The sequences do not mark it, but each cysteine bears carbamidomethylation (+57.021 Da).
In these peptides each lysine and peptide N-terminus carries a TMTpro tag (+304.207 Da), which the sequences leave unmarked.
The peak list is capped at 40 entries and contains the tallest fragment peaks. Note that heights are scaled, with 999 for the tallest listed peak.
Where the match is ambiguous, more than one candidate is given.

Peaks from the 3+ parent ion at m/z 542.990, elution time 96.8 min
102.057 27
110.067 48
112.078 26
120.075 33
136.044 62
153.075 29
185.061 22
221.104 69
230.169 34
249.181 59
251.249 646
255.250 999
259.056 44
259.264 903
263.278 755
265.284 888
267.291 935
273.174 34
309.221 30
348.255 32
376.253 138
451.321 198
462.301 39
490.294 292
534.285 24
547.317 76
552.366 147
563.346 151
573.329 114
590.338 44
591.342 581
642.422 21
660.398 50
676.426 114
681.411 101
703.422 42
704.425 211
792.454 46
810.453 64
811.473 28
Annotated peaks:
mz,ion
451.321,y1 +K
552.366,y2 +T
681.411,y3 +E
810.453,y4 +E
376.253,b1 +A
490.294,b2 +N
591.342,b3 +T
704.425,b4 +L
573.329,b3-H2O
348.255,a1
462.301,a2
563.346,a3
Potential peptides:
- ANTLLEETK	high, 99%
Modified residues: only the fixed ones; Calculated mass: 1625.9485 Da; Explained intensity: 25%; Bonds covered: 8 of 8; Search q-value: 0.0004; Neutral mass: 1625.948 Da; Order not shown by the fragments: none

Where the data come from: The sample was sourced from Cricetulus griseus. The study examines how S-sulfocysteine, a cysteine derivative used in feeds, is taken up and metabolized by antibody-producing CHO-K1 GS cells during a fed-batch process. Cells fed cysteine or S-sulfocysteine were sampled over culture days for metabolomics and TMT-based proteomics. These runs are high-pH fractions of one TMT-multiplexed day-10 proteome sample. Experimental condition: run type: fraction series; strain: CHO-K1 GS; material: cells; extract: tryptic peptides, high pH reversed-phase fraction; fraction: fraction 2. Digestion of the proteins employed trypsin. Instrument of acquisition: timsTOF Pro.